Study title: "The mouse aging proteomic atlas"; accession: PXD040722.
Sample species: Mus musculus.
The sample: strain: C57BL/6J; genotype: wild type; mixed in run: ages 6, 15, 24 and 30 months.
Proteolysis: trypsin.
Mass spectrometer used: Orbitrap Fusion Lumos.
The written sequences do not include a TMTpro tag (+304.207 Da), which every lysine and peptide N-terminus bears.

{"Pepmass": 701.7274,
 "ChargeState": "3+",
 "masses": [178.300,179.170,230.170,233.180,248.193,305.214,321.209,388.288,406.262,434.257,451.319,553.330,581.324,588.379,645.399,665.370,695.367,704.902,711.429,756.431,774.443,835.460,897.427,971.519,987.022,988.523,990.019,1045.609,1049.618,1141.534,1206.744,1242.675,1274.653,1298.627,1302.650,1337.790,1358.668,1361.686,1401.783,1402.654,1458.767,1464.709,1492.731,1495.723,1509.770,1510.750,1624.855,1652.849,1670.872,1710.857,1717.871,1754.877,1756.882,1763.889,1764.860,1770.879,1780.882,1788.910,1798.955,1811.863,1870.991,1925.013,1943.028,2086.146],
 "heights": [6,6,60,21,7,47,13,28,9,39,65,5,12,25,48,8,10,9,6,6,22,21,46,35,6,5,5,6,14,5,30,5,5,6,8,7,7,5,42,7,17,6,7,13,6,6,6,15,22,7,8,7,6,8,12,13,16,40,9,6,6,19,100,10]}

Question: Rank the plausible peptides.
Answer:
  EFNSDKEGHK 99%

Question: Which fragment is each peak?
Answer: 305.214 [tag ion], 406.262 [a1], 434.257 [b1], 451.319 [y1], 553.330 [a2], 581.324 [b2], 588.379 [y2], 645.399 [y3], 665.370 [b6++], 695.367 [b3], 704.902 [y7++], 756.431 [y4-H2O], 774.443 [y4], 835.460 [y9++], 897.427 [b5], 1206.744 [y5], 1458.767 [b7], 1624.855 [a9], 1652.849 [b9]